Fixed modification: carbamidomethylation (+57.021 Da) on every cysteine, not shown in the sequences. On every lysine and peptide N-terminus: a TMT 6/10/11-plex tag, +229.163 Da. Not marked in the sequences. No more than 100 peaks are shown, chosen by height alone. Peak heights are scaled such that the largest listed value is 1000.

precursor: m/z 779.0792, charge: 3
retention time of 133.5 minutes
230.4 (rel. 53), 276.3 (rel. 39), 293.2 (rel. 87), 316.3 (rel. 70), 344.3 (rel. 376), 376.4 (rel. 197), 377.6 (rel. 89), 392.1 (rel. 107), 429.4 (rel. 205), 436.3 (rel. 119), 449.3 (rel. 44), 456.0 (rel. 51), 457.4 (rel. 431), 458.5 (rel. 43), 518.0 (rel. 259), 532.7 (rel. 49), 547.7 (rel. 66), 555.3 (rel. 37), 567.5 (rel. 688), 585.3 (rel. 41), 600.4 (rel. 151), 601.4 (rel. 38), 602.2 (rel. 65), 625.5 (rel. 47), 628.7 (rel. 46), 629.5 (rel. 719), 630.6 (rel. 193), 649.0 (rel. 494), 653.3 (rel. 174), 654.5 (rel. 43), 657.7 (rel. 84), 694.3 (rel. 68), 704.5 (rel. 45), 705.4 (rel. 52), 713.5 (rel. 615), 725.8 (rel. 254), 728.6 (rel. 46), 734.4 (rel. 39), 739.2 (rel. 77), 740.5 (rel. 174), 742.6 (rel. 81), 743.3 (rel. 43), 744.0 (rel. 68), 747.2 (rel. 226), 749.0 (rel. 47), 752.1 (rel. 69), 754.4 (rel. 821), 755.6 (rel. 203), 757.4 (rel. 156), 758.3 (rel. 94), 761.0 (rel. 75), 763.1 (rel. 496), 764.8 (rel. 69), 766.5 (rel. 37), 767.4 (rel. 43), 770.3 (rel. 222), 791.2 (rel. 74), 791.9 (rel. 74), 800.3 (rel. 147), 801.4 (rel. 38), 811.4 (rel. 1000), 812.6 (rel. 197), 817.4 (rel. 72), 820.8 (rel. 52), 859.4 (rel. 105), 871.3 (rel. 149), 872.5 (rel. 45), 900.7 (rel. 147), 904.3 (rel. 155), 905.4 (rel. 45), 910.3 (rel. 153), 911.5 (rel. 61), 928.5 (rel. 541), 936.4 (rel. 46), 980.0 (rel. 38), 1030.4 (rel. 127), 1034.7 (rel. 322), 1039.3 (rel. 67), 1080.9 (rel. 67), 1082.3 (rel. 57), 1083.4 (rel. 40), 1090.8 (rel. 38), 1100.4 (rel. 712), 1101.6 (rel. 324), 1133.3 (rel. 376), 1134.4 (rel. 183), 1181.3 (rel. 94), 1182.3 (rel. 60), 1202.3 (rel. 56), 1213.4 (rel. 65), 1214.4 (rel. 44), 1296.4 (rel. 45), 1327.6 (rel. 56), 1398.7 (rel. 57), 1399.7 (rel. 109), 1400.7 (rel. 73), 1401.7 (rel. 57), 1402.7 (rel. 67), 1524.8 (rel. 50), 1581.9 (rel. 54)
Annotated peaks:
y2 +TR	276.3
y6	600.4
y8 +PG	754.4
y9 +G	811.4
y10 +V	910.3
b4	585.3
b4++	293.2
b6 +TN	800.3
b7 +A	871.3
b7++	436.3
b8 +Y	1034.7
b8++	518.0
b9 +V	1133.3
b10++ +Y	649.0
b11++ +E	713.5
b12 +V	1524.8
b12++	763.1
b13 +G	1581.9
b19++	1030.4
b15-H2O++	859.4
b9++ or b4-H2O	567.5
y6 isotope	601.4
b6 isotope	801.4
b7 isotope	872.5
y10 isotope	911.5
b9 isotope	1134.4
Call: AGNLTNAYVYEVGPGPGGITR [99%]
Elemental formula: C101[13C]4H164N27[15N]O32
Monoisotopic mass: 2334.2171 Da
Error: -0.6 ppm
Intensity explained: 43%
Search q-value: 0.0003

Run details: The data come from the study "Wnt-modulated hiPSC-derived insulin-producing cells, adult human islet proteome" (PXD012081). Sample organism: Homo sapiens. Sample details: run type: fraction series; material: hiPSC-derived pancreatic endocrine cells and adult pancreatic islets (mixed in TMT pool); extract: basic pH reversed-phase peptide fraction. Digestion enzyme: trypsin. Acquisition details: instrument Orbitrap Fusion, fragmentation CID. Low-resolution MS/MS; allow 0.5 m/z on fragment masses.